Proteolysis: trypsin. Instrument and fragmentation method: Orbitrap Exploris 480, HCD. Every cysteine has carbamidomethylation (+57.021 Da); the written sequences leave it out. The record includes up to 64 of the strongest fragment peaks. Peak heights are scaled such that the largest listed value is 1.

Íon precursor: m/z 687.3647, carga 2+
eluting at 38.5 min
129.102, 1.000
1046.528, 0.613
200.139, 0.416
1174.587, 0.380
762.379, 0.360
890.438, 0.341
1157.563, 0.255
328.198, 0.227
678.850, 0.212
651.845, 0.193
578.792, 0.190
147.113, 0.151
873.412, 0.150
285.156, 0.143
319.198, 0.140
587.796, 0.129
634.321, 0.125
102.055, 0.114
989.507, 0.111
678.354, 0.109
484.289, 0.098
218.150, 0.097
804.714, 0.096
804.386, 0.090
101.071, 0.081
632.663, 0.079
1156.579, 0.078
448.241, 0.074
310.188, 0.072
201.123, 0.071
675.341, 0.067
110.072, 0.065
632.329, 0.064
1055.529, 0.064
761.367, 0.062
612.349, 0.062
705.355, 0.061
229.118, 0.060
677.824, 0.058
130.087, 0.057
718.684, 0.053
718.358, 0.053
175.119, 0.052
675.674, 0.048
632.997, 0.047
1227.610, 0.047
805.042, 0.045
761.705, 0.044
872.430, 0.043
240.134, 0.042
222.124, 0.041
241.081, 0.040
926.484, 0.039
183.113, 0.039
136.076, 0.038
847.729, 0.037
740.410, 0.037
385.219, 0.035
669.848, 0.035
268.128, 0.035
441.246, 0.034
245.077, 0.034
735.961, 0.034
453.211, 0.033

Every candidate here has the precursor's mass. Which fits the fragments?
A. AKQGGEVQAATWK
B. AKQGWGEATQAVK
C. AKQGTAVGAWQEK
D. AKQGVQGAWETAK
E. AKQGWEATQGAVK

Option D.

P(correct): 99%
Fragment ions: 101.071 (Imm-Q), 102.055 (Imm-E), 129.102 (y1-H2O), 130.087 (y1-NH3), 147.113 (y1), 183.113 (b2-NH3), 200.139 (b2), 201.123 (y2-NH3), 218.150 (y2), 285.156 (internal QGV), 310.188 (b3-H2O), 319.198 (y3), 328.198 (b3), 385.219 (b4), 448.241 (y4), 484.289 (b5), 578.792 (b11++), 587.796 (y11++), 612.349 (b6), 634.321 (y5), 651.845 (y12++), 678.354 (parent-H2O++), 678.850 (parent-NH3++), 705.355 (y6), 740.410 (b8), 762.379 (y7), 872.430 (y8-H2O), 873.412 (y8-NH3), 890.438 (y8), 926.484 (b9), 989.507 (y9), 1046.528 (y10), 1055.529 (b10), 1156.579 (b11), 1157.563 (y11-NH3), 1174.587 (y11), 1227.610 (b12)